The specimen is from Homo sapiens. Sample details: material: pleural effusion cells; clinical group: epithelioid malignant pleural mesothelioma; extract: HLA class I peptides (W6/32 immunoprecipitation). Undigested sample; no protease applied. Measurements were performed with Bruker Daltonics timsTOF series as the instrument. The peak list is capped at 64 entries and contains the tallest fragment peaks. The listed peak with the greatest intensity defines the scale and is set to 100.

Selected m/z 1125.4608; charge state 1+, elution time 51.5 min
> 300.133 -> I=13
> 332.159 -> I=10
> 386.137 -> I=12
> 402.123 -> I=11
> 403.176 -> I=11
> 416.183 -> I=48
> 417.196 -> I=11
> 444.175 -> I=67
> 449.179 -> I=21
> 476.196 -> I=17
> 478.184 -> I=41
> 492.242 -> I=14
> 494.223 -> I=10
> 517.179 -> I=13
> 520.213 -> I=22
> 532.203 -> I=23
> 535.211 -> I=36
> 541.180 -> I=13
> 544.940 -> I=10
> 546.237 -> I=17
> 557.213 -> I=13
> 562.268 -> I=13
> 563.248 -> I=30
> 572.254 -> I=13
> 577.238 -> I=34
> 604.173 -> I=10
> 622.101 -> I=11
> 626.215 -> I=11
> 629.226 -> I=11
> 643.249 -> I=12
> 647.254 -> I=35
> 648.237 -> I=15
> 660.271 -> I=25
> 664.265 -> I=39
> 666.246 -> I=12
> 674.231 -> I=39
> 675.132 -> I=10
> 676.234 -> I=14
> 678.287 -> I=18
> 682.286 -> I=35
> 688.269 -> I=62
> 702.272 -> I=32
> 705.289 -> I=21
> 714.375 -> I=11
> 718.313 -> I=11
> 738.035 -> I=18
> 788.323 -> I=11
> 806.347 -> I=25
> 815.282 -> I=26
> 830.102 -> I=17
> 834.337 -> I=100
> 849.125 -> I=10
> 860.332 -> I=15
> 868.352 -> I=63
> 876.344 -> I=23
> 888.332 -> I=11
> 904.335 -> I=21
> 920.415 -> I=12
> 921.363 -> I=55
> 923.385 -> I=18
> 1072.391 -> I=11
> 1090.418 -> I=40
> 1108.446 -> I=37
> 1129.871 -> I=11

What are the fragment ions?
mz,ion
535.211,y(4)
682.286,y(5)
868.352,y(6)
444.175,b(4)
705.289,b(6)
834.337,b(7)
921.363,b(8)
664.265,y(5)-H2O
688.269,b(6)-NH3
904.335,b(8)-NH3
416.183,a(4)
806.347,a(7)
1108.446,parent-NH3
478.184,int(FNES)
577.238,int(WFNE)

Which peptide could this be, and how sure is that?
DAAWFNESW, probability 0.99